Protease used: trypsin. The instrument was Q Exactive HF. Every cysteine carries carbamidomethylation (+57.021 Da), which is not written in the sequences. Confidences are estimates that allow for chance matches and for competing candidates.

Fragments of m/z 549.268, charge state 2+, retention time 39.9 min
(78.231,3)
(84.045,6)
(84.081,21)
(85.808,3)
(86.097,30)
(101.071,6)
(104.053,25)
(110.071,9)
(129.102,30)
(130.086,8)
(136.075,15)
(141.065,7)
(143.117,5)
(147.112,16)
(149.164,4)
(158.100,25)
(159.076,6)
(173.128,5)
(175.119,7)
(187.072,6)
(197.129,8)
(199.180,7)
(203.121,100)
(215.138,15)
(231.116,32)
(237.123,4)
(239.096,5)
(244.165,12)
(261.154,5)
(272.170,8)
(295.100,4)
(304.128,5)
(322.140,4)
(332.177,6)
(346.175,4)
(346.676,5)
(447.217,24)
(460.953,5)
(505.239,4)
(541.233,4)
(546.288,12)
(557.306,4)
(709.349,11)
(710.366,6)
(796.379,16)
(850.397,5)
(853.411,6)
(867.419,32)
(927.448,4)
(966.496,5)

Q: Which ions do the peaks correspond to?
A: 203.121 (a2); 231.116 (b2); 867.419 (y8); 129.102 (y1-H2O); 104.053 (imm(M)); 447.217 (y4); 84.081 (imm(K-NH3)); 796.379 (y7); 147.112 (y1); 136.075 (imm(Y)); 546.288 (y5); 709.349 (y6); 130.086 (y1-NH3); 141.065 (AS-H2O internal); 187.072 (GE internal); 159.076 (AS internal); 84.045 (imm(E-H2O)); 261.154 (y2); 966.496 (y9); 850.397 (y8-NH3); 304.128 (ASY-H2O internal); 346.175 (y6-H2O++); 322.140 (ASY internal)

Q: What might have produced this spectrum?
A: MVASYVGENK
Reliability: secure
Next best: none